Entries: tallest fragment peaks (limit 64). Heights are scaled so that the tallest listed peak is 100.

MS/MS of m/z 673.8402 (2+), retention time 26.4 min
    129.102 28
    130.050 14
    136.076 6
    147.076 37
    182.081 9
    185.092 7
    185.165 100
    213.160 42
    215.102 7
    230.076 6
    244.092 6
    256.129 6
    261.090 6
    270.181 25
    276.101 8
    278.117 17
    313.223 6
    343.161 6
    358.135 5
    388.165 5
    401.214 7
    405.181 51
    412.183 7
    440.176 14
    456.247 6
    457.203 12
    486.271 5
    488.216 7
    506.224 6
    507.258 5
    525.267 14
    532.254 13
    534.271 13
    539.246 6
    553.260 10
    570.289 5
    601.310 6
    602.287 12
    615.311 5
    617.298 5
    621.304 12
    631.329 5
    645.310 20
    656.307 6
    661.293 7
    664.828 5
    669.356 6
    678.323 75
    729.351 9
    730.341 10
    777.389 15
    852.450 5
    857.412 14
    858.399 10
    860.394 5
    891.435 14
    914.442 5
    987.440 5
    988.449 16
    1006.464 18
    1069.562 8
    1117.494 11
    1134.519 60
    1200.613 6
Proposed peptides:
1. IVGADNVGSKQMQ (prob. 99%)
Molecular formula: C55H95N17O20S
Precursor error: -0.1 ppm
Matched intensity: 63%
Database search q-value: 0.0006
Observed mass: 1345.666 Da
Fragment assignments:
mz,ion
130.050,y1-NH3
147.076,y1
185.165,a2
213.160,b2
230.076,int. DN
244.092,int. GAD
261.090,y2-NH3
270.181,b3
278.117,y2
343.161,int. VGAD
358.135,int. GADN
388.165,y3-H2O
401.214,int. GSKQ
456.247,b5
534.271,y4
553.260,b6-NH3
570.289,b6
617.298,y12²⁺
621.304,y5
661.293,y6-NH3
664.828,precursor-H2O²⁺
669.356,b7
678.323,y6
777.389,y7
891.435,y8
988.449,y9-H2O
1006.464,y9
1069.562,b11
1117.494,y11-NH3
1134.519,y11
1200.613,b12

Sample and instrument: Derived from Homo sapiens. Experimental condition: strain: HEK 293T; extract: chymotrypsin digest. Digestion of the proteins employed chymotrypsin. The fragmentation method was HCD, and the measurements were made on Q Exactive.